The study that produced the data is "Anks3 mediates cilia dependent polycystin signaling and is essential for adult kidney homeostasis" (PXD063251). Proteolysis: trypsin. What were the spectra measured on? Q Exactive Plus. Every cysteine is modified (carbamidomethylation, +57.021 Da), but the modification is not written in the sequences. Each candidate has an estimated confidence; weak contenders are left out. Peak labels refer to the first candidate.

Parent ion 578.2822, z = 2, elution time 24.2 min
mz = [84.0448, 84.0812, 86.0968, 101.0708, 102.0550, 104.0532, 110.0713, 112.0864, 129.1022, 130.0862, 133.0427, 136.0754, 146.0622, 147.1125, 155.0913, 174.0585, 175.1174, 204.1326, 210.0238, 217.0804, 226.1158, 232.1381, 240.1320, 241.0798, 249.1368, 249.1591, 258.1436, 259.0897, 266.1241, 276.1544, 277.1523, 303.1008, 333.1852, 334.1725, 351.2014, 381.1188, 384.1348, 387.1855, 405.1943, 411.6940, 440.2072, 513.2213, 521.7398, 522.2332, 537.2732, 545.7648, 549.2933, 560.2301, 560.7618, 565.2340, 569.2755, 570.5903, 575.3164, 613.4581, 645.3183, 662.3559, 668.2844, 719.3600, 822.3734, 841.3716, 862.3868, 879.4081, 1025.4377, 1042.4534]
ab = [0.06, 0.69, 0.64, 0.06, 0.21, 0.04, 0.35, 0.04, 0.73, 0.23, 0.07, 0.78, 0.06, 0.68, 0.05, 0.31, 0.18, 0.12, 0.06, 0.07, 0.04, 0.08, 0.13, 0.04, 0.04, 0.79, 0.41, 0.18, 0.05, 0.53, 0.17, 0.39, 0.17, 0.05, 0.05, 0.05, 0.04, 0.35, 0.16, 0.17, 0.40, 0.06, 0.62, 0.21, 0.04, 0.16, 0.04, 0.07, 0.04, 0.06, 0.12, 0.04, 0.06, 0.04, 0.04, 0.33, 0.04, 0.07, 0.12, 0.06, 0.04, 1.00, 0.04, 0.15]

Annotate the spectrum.
immonium K-NH3 84.0812, immonium L/I 86.0968, immonium R-NH3 112.0864, immonium C(cam) 133.0427, immonium Y 136.0754, y(1)+ 175.1174, y(2)+ 232.1381, a(2)+ 249.1591, b(2)+ 277.1523, y(3)+ 333.1852, b(3)+ 334.1725, YGC internal 381.1188, y(7)++ 411.6940, y(8)++ 440.2072, y(9)-NH3++ 513.2213, y(9)++ 521.7398, prec-H2O++ 569.2755, y(5)+ 575.3164, y(6)-NH3+ 645.3183, y(6)+ 662.3559, y(7)+ 822.3734, y(8)-NH3+ 862.3868, y(8)+ 879.4081, y(9)-NH3+ 1025.4377, y(9)+ 1042.4534

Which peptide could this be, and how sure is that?
LYGCSNKTGR
Probability correct: 99%

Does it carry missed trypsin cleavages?
Yes: after K7 (1 in all).